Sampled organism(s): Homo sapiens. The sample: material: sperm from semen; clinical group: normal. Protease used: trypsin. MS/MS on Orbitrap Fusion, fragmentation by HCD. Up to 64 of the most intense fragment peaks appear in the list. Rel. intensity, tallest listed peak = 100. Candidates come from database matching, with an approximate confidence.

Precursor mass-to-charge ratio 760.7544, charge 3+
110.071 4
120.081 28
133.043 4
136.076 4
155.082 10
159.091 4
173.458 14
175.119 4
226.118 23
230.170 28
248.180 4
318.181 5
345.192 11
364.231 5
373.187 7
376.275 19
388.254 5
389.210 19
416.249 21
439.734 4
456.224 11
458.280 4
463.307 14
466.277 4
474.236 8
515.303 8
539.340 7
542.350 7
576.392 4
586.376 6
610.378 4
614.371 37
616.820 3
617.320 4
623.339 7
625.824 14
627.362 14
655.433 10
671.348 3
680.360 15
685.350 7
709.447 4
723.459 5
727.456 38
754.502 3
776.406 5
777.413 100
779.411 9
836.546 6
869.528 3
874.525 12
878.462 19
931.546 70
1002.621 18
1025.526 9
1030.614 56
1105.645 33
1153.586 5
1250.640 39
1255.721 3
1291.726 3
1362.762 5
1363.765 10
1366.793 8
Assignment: (tmt)-K(succ)GVLFGVPGAFTPGC(cam)SK(tmt)
Confidence: 0.90
Modifications: a TMT 6/10/11-plex tag on the N-terminus, succinylation on K1, carbamidomethylation on C15 and a TMT 6/10/11-plex tag on K17; Monoisotopic mass: 2279.2390 Da; Mass error: +1.1 ppm; Backbone bonds with an ion: 15 of 16; Protein: Peroxiredoxin-5, mitochondrial (PRDX5, P30044); Observed mass: 2279.241 Da; Residues whose order the peaks leave open: G9-A10
Annotation:
110.071 4 ?
120.081 28 F immonium
133.043 4 C(cam) immonium
136.076 4 ?
155.082 10 internal PG
159.091 4 ?
173.458 14 ?
175.119 4 ?
226.118 23 internal PGA
230.170 28 tag ion
248.180 4 ?
318.181 5 internal LFG
345.192 11 ?
364.231 5 b4 2+
373.187 7 internal PGAF
376.275 19 y1
388.254 5 ?
389.210 19 y5 2+
416.249 21 ?
439.734 4 y6 2+
456.224 11 ?
458.280 4 b1
463.307 14 y2
466.277 4 b6 2+
474.236 8 internal PGAFT
515.303 8 b2
539.340 7 ?
542.350 7 ?
576.392 4 ?
586.376 6 a3
610.378 4 ?
614.371 37 b3
616.820 3 y10-H2O 2+
617.320 4 y10-H2O 2+ isotope
623.339 7 y3
625.824 14 y10 2+
627.362 14 ?
655.433 10 ?
671.348 3 ?
680.360 15 y4
685.350 7 ?
709.447 4 b4-H2O
723.459 5 ?
727.456 38 b4
754.502 3 ?
776.406 5 ?
777.413 100 y5
779.411 9 ?
836.546 6 ?
869.528 3 ?
874.525 12 b5
878.462 19 y6
931.546 70 b6
1002.621 18 a7
1025.526 9 y7
1030.614 56 b7
1105.645 33 ?
1153.586 5 y9
1250.640 39 y10
1255.721 3 b10
1291.726 3 ?
1362.762 5 ?
1363.765 10 ?
1366.793 8 ?